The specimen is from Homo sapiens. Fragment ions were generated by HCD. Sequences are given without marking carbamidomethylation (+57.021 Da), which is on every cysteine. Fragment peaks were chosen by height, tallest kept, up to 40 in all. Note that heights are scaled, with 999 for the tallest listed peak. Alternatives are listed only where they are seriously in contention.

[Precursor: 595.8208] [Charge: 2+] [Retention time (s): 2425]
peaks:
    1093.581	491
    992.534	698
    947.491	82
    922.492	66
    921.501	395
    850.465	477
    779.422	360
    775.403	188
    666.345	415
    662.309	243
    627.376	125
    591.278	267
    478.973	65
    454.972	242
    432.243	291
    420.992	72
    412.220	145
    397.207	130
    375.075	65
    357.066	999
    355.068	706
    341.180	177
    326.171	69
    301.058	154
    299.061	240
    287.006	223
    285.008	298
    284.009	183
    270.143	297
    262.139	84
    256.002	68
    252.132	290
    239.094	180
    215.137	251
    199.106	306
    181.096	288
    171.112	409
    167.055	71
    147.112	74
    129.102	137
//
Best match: PTAAAIAYGLDK
ID confidence: 50%
Lower-ranked matches: PTAAALAYGLDK - 50%
I/L variants: identical fragment masses.
Observed mass: 1189.627 Da
Labelled peaks (best match):
m/z 129.102: y1-H2O
m/z 147.112: y1
m/z 171.112: a2
m/z 181.096: b2-H2O
m/z 199.106: b2
m/z 252.132: b3-H2O
m/z 262.139: y2
m/z 270.143: b3
m/z 341.180: b4
m/z 412.220: b5
m/z 432.243: y4
m/z 666.345: y6
m/z 779.422: y7
m/z 850.465: y8
m/z 921.501: y9
m/z 992.534: y10
m/z 1093.581: y11